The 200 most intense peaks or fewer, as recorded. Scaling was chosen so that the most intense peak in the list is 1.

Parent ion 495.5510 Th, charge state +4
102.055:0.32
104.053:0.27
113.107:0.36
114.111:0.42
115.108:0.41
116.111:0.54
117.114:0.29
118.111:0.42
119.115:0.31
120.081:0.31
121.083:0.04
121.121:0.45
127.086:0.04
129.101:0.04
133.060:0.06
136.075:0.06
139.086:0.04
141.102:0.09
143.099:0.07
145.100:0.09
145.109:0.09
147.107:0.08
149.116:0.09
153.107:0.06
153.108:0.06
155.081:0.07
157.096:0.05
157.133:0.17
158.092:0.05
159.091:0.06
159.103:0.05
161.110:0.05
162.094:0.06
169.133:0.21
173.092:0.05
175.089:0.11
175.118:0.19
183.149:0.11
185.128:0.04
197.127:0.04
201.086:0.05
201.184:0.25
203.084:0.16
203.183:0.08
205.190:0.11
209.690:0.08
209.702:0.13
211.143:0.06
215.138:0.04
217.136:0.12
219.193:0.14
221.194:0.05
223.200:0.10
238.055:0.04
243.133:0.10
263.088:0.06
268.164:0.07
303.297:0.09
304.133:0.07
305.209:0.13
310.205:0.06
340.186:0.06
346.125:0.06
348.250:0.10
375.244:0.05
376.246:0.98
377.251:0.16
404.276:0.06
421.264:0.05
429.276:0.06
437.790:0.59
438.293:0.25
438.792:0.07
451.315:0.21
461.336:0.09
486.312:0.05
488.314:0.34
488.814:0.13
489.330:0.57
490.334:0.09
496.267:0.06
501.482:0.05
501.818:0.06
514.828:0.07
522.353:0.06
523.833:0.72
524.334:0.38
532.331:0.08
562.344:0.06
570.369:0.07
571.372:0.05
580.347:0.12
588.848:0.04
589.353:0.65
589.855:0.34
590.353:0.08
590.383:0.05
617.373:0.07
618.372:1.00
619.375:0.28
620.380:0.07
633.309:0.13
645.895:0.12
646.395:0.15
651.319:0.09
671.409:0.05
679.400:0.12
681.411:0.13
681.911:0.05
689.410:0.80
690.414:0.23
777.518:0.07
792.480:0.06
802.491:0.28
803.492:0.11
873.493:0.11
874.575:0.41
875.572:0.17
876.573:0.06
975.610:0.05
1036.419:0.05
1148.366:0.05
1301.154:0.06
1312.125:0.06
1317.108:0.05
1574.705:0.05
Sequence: (+304.21)-ALEALMATPGLK(+304.21)R
Reliability: 99%
Runners-up: none in contention
Monoisotopic mass: 1978.1859 Da; Precursor error: -5.5 ppm; Intensity explained: 74%; Bonds covered: 10 of 12; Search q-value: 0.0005
Peak identities: 175.118 y1 | 777.518 y4 | 874.575 y5 | 437.790 y5 2+ | 975.610 y6 | 488.314 y6 2+ | 523.833 y7 2+ | 589.353 y8 2+ | 645.895 y9 2+ | 681.411 y10 2+ | 376.246 b1 | 489.330 b2 | 618.372 b3 | 689.410 b4 | 802.491 b5 | 158.092 y1-NH3 | 429.276 y5-NH3 2+ | 514.828 y7-H2O 2+ | 580.347 y8-H2O 2+ | 348.250 a1 | 461.336 a2 | 590.383 a3 | 127.086 internal PG-CO | 155.081 internal PG | 157.133 internal AL-CO | 173.092 internal AT | 175.089 internal MA-CO | 185.128 internal AL | 201.086 internal EA | 203.084 internal MA | 215.138 internal LE-CO | 243.133 internal LE | 268.164 internal PGL | 304.133 internal MAT | 102.055 immonium E | 104.053 immonium M | 305.209 intact tag | 113.107 tag reporter | 114.111 tag reporter | 115.108 tag reporter | 116.111 tag reporter | 117.114 tag reporter | 118.111 tag reporter | 119.115 tag reporter | 121.121 tag reporter | 377.251 b1 isotope | 438.293 y5 2+ isotope | 438.792 y5 2+ 2nd isotope | 488.814 y6 2+ isotope | 490.334 b2 isotope | 524.334 y7 2+ isotope | 589.855 y8 2+ isotope | 590.353 y8 2+ 2nd isotope | 619.375 b3 isotope | 620.380 b3 2nd isotope | 646.395 y9 2+ isotope | 681.911 y10 2+ isotope | 690.414 b4 isotope | 803.492 b5 isotope | 875.572 y5 isotope | 876.573 y5 2nd isotope

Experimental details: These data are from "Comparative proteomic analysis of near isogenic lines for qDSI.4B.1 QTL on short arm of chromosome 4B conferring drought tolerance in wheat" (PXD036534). The origin of the sample is Triticum aestivum. Recorded for this sample: strain: near-isogenic line pair qDSI.4B.1-8; material: flag leaf; time: 7 days after anthesis; fraction: 8. Proteolysis was carried out with trypsin. Instrument | Q Exactive HF.